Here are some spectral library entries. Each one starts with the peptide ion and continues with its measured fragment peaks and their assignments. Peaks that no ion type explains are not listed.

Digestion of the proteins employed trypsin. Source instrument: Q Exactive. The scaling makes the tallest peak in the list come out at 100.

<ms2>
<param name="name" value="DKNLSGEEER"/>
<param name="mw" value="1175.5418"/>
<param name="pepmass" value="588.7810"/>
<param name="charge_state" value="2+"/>
<mz>158.093 175.119 226.119 243.146 244.130 287.134 304.162 340.162 341.146 358.174 619.265 706.302 819.386 933.430</mz>
<intensity>4 26 36 3 22 7 19 4 8 14 21 100 67 96</intensity>
<ann>"y1-NH3" "y1" "b2-H2O" "int KN" "b2" "y2-NH3" "y2" "b3-H2O" "b3-NH3" "b3" "y5" "y6" "y7" "y8"</ann>
</ms2>
Chance of being right: 99%

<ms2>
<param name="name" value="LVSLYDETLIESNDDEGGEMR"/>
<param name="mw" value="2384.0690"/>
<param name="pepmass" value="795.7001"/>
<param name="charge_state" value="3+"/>
<mz>102.056 104.054 112.088 136.076 158.094 175.119 185.165 213.160 282.182 300.194 306.160 328.114 346.126 395.270 408.141 549.247 678.293 793.313 908.339 1109.408 1238.444</mz>
<intensity>36 8 14 90 11 97 100 42 29 20 21 35 19 9 11 99 79 69 59 81 64</intensity>
<ann>"immonium E" "immonium M" "immonium R-NH3" "immonium Y" "y1-NH3" "y1" "a2" "b2" "b3-H2O" "b3" "y2" "int DET-H2O" "int DET" "b4-H2O" "int YDE" "y5" "y6" "y7" "y8" "y10" "y11"</ann>
</ms2>
Chance of being right: 99%

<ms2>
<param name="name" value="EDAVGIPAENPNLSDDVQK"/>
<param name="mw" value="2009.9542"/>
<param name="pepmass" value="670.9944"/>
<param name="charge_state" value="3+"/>
<mz>101.072 102.056 129.102 130.087 147.113 227.066 228.134 245.077 257.163 258.146 275.171 298.140 316.113 318.093 325.188 374.240 397.170 412.183 415.183 454.191 472.203 508.259 604.292 691.327 804.409 998.477</mz>
<intensity>16 39 87 32 36 60 58 93 18 77 34 100 70 15 24 22 15 77 22 25 17 25 20 85 31 24</intensity>
<ann>"immonium Q" "a1" "y1-H2O" "y1-NH3" "y1" "b2-H2O" "int AVG" "b2" "y2-H2O" "y2-NH3" "y2" "int PAE" "b3" "int SDD" "int PNL" "y3" "b4-H2O" "int PAEN" "b4" "b5-H2O" "b5" "y9++" "y5" "y6" "y7" "y9-NH3"</ann>
</ms2>
Chance of being right: 99%

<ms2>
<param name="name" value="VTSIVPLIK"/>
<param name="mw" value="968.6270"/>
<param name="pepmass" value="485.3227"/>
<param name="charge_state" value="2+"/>
<mz>129.103 130.087 147.113 161.092 171.077 173.129 183.114 183.150 185.166 189.087 197.129 201.124 211.145 213.159 242.187 260.198 270.145 282.182 284.160 300.193 302.173 310.213 324.229 373.283 397.246 401.241 452.326 470.335 569.405 682.487 769.519 870.564</mz>
<intensity>28 7 16 5 2 62 11 18 2 5 7 29 53 1 2 25 7 1 7 3 2 5 19 4 4 1 2 100 19 3 17 5</intensity>
<ann>"y1-H2O" "y1-NH3" "y1" "int TS-CO" "int TS-H2O" "a2" "b2-H2O" "int PL-CO" "int IV-CO" "int TS" "int VP" "b2" "int PL" "int IV" "y2-H2O" "y2" "b3-H2O" "int SIV-H2O" "int TSI-H2O" "int SIV" "int TSI" "int IVP" "int PLI" "y3" "int SIVP" "b4" "y4-H2O" "y4" "y5" "y6" "y7" "y8"</ann>
</ms2>
Chance of being right: 99%